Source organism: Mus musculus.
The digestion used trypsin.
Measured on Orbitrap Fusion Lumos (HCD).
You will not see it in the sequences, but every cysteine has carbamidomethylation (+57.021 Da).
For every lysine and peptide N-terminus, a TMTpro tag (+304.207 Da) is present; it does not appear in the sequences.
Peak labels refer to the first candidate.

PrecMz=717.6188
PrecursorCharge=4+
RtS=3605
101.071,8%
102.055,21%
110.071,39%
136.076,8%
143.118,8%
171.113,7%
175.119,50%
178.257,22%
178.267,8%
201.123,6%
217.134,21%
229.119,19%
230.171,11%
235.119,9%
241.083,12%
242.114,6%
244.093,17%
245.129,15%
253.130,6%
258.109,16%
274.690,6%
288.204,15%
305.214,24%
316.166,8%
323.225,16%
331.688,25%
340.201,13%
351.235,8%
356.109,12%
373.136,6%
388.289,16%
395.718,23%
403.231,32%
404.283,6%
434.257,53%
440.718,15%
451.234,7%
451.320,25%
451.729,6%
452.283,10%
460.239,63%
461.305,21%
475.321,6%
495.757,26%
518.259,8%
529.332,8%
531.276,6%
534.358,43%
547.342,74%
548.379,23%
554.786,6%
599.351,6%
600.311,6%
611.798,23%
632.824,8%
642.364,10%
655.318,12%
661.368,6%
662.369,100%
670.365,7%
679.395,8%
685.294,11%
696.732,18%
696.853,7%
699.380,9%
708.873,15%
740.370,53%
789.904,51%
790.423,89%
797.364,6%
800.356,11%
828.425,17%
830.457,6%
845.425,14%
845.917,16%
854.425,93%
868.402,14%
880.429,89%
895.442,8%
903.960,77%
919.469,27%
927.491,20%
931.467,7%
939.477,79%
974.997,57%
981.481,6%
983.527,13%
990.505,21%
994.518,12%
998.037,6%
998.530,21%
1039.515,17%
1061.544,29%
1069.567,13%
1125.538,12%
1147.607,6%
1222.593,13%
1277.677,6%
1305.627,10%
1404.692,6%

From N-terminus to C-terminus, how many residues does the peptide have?
Its length is 22 residues.

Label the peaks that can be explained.
imm(Q) 101.071, imm(E) 102.055, imm(H) 110.071, int AV-CO 143.118, int AV 171.113, y1 175.119, int ID-CO 201.123, int ID 229.119, int DQ 244.093, int QE 258.109, intact tag 305.214, int DQE 373.136, y3 403.231, b1 434.257, y7²⁺ 440.718, y4 518.259, b2-H2O 529.332, b2 547.342, y10²⁺ 632.824, y5 655.318, b3 662.369, y11²⁺ 696.853, y12²⁺ 740.370, y13²⁺ 789.904, b4 790.423, y14-H2O²⁺ 845.425, y14-NH3²⁺ 845.917, y14²⁺ 854.425, y7 880.429, y15-NH3²⁺ 895.442, y15²⁺ 903.960, b5 919.469, y16²⁺ 939.477, y17²⁺ 974.997, b6 990.505, b15²⁺ 994.518, y18²⁺ 1039.515, b7 1061.544

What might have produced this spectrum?
EIDQEAAVEVSQLRDPQHDLDR 0.99

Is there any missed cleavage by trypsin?
1, namely after R14.

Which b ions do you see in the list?
b1, b2, b3, b4, b5, b6, b7 and b15.

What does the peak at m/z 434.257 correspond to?
m/z 434.257 is labelled b1, which refers to the first residue (E), charge 1+.